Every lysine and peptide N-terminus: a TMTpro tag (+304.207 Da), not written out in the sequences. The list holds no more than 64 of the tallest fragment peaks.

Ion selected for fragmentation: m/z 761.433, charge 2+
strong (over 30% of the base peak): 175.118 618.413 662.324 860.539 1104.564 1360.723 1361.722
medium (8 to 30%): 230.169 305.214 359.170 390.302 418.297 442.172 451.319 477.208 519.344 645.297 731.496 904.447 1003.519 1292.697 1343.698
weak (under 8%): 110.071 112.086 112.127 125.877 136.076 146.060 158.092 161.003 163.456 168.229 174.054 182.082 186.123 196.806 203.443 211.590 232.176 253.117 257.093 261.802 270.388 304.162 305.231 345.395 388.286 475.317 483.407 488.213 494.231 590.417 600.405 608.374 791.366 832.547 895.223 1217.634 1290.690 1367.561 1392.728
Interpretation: LTVIEPAW[Trp->Kynurenin]ER
Assignment confidence: 0.90
Mods: oxidation to kynurenine on W8 | Matched intensity: 63% | Backbone bonds with an ion: 8 of 9 | Protein's organism: Mus musculus | Measured neutral mass: 1520.851 Da
Annotation: 662.32 = y5, 860.54 = b5, 175.12 = y1, 1104.56 = y9, 618.41 = b3, 477.21 = y3-NH3, 418.30 = b1, 519.34 = b2, 731.50 = b4, 305.21 = whole tag, 645.30 = y5-NH3, 390.30 = a1, 1003.52 = y8, 904.45 = y7, 359.17 = int. PAW[Trp->Kynurenin], 488.21 = int. EPAW[Trp->Kynurenin], 791.37 = y6, 600.41 = b3-H2O, 304.16 = y2, 832.55 = a5, 158.09 = y1-NH3, 590.42 = a3, 494.23 = y3, 112.09 = imm. R-NH3

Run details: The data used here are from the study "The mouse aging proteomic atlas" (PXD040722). Sample from Mus musculus. The sample: strain: C57BL/6J; genotype: wild type; mixed in run: ages 6, 15, 24 and 30 months. The proteins underwent trypsin digestion. These spectra were measured on Orbitrap Fusion Lumos.